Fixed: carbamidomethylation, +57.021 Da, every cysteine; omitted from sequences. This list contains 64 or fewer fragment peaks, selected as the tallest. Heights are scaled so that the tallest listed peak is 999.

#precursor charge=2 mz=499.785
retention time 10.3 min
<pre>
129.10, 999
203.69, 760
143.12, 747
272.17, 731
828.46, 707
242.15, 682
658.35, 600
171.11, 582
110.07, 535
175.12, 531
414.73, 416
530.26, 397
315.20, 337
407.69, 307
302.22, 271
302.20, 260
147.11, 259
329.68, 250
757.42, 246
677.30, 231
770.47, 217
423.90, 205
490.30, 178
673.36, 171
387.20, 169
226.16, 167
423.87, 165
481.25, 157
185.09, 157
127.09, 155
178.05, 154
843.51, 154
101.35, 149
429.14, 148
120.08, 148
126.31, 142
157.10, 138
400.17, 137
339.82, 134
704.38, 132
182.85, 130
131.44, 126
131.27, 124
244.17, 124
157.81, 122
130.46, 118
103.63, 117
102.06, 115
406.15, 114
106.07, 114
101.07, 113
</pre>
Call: AVAVKEEPR 99%
Protein: CCAAT/enhancer-binding protein epsilon (CEBPE, Q15744)
Measured neutral mass: 997.555 Da
Order taken from the database: A1-V2
Identified fragments: imm. E (102.06) | a(2) (143.12) | b(2) (171.11) | y(1) (175.12) | b(5)-H2O++ (226.16) | b(3) (242.15) | y(2) (272.17) | y(5)++ (329.68) | y(7)++ (414.73) | y(4) (530.26) | y(5) (658.35) | y(6) (757.42) | y(7) (828.46)

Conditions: In terms of species, the sample is from Homo sapiens. The protein sample was treated with trypsin for digestion. How were the ions fragmented? By HCD.